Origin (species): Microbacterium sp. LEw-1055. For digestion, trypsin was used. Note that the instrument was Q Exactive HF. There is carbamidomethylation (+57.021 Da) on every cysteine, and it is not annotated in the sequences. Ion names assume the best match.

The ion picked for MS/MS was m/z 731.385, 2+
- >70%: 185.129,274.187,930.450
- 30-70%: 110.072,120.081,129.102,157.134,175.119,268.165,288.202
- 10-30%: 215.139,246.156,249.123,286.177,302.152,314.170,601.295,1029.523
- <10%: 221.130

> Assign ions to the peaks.
120.081 immonium F, 157.134 a2, 175.119 y1, 185.129 b2, 221.130 internal-TF-CO, 249.123 internal-TF, 268.165 b3-H2O, 274.187 y2, 286.177 b3, 601.295 y5, 930.450 y8, 1029.523 y9

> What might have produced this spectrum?
IATFVSIEPDDVR, confident

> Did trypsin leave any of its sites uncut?
Missed sites: 0.

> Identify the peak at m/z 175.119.
m/z 175.119 is assigned as y1, that is, the last residue (R), charge 1+.

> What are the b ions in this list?
b2 and b3.